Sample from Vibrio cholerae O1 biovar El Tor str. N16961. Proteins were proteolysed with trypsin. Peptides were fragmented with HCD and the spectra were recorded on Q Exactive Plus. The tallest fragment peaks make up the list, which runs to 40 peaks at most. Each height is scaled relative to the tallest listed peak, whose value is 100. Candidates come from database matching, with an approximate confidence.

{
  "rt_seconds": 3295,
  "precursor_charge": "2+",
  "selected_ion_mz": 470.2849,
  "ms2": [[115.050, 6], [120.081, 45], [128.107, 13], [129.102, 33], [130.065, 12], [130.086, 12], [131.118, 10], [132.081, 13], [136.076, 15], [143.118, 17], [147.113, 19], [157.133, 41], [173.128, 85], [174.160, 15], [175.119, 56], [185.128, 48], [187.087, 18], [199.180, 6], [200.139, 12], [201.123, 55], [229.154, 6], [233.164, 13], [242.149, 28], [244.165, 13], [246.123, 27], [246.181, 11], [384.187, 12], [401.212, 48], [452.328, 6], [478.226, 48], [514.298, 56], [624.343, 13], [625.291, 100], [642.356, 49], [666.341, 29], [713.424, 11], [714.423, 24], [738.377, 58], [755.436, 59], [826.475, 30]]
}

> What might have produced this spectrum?
LALQLPER, very high, 99%

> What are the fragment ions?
[(157.133, "a2"), (175.119, "y1"), (185.128, "b2"), (384.187, "y3-NH3"), (401.212, "y3"), (514.298, "y4"), (624.343, "y5-H2O"), (642.356, "y5"), (755.436, "y6"), (826.475, "y7")]

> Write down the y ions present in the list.
y1, y3, y4, y5, y6 and y7.

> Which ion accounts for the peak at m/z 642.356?
m/z 642.356: y5, the last 5 residues (QLPER), charge 1+.